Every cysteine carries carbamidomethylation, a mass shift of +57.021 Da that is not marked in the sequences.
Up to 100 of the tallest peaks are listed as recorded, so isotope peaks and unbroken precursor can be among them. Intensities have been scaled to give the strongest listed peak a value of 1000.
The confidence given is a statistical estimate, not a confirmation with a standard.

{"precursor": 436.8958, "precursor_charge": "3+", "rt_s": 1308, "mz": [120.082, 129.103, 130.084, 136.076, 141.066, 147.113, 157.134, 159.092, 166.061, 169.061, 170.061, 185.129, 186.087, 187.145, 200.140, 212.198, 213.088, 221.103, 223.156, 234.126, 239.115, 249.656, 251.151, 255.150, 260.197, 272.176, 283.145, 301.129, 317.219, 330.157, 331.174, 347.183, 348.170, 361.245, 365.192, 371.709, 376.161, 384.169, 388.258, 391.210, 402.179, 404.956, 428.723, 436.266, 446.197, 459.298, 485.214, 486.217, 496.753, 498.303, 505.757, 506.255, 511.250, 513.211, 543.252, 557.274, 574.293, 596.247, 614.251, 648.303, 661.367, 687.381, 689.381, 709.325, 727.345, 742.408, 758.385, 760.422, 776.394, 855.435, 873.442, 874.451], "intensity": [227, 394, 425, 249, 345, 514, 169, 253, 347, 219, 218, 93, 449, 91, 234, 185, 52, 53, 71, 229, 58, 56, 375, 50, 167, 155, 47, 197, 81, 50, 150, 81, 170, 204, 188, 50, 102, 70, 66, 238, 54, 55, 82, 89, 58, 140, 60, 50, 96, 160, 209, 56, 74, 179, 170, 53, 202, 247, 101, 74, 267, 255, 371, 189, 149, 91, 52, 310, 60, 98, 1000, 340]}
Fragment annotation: 147.113 y1 | 260.197 y2 | 361.245 y3 | 498.303 y4 | 249.656 y4++ | 661.367 y5 | 776.394 y6 | 873.442 y7 | 505.757 y8++ | 186.087 b2 | 129.103 y1-H2O | 758.385 y6-H2O | 855.435 y7-H2O | 496.753 y8-H2O++ | 169.061 b2-NH3 | 365.192 int NIH | 384.169 int YHT-H2O | 402.179 int YHT | 513.211 int HPDY | 727.345 int PDYHTI | 136.076 imm(Y) | 506.255 y8++ 13C | 874.451 y7 13C
Potential peptides:
- ANIHPDYHTIK	99%
Monoisotopic mass: 1307.6622 Da
Precursor error: +2.5 ppm
Matched intensity: 41%
Backbone bonds with an ion: 9 of 10
Protein match: Large ribosomal subunit protein bL31 (rpmE, Q57BG4)
Position in protein: 3-13
Residues the ladder does not order: A1-N2

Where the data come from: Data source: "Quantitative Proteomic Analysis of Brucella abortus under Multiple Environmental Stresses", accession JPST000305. The specimen is from Brucella abortus. Recorded for this sample: strain: 104-M; material: cells. The proteins underwent trypsin digestion. MS/MS acquired on Q Exactive.